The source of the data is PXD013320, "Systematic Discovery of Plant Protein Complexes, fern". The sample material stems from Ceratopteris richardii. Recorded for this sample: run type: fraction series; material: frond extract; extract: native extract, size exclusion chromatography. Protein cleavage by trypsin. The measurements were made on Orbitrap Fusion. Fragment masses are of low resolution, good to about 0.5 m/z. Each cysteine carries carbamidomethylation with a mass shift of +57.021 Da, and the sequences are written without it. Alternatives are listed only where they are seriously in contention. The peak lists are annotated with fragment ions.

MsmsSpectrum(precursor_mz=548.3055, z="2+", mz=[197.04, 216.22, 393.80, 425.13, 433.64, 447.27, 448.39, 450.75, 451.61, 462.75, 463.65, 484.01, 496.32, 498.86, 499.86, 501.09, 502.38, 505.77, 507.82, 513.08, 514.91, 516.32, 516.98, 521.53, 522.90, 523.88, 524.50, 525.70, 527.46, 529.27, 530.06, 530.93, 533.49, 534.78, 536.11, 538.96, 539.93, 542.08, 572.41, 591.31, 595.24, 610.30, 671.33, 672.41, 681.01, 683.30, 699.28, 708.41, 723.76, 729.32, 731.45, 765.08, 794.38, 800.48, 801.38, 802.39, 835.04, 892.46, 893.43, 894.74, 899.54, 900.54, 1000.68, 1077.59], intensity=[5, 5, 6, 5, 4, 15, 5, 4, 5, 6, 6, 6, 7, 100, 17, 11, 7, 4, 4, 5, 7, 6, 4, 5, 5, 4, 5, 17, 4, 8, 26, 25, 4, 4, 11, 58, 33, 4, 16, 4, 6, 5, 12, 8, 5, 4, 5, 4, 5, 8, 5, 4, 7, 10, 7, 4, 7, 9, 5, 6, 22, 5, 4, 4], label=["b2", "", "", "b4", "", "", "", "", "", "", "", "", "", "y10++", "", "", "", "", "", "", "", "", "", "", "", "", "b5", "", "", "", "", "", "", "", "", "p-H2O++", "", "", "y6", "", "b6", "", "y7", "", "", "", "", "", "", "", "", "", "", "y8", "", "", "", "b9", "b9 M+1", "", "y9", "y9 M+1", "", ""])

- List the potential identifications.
  VPVEVAPAEGK (prob. 0.99)

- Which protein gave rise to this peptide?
  Small ribosomal subunit protein uS7c (rps7, A0A097A0B3), residues 79 to 89 (not unique: other genes encoding it, 7).

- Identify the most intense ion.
  The signal at m/z 498.86 is annotated y10++: the last 10 residues (PVEVAPAEGK), charge 2+.

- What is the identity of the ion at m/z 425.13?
  Identity of m/z 425.13: b4 - the first 4 residues (VPVE), charge 1+.